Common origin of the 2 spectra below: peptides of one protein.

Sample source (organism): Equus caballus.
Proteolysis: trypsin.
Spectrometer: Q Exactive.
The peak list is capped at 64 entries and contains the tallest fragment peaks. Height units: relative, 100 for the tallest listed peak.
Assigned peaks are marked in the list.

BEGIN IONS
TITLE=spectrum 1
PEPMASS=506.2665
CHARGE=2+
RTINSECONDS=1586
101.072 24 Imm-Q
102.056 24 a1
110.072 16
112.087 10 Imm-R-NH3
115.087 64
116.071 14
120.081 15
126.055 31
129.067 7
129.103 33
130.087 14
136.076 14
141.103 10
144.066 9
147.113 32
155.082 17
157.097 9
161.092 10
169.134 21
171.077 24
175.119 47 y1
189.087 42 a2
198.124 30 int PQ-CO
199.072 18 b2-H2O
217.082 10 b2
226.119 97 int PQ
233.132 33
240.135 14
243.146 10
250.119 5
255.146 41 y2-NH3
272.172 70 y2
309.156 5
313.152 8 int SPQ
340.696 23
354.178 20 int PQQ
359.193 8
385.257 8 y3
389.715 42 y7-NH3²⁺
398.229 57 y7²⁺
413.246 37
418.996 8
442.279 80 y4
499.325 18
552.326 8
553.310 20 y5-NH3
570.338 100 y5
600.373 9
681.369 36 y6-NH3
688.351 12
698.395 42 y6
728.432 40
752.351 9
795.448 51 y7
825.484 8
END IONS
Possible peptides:
- ESPQQGLPR (confidence 0.99)

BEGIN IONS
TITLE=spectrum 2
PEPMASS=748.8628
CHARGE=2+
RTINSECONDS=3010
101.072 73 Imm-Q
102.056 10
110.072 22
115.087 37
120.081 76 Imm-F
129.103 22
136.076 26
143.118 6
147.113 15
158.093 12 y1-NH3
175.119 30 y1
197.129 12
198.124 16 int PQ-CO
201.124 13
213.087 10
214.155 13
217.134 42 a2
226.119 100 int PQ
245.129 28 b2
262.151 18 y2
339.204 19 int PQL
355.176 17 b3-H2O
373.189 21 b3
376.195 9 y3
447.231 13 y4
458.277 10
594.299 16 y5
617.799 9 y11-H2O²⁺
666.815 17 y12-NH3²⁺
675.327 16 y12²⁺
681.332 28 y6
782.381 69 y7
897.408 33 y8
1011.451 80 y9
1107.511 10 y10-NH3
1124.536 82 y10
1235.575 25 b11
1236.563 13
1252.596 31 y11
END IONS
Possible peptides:
- FPQLNDTSFANSR (confidence 0.99)

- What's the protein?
  Fatty acid synthase (FASN, F7DDN1).